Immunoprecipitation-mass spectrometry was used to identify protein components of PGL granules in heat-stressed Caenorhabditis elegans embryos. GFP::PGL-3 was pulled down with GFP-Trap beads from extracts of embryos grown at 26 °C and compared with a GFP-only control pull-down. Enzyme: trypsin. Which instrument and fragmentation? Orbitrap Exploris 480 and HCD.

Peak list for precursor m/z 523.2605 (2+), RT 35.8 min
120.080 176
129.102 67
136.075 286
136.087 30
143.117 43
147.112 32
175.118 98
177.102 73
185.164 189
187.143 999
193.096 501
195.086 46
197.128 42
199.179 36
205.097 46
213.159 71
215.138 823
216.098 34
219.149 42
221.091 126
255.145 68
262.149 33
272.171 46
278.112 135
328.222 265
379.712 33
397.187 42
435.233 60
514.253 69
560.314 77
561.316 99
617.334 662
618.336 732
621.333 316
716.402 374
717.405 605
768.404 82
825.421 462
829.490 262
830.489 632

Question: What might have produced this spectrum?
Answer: GYGFVSYPR
Probability: 0.99
Other candidates: n/a

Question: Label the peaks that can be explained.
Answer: 120.080: Imm-F; 136.075: Imm-Y; 175.118: y1; 193.096: a2; 221.091: b2; 255.145: y2-17; 272.171: y2; 278.112: b3; 435.233: y3; 514.253: precursor-18^2+; 621.333: y5; 768.404: y6; 825.421: y7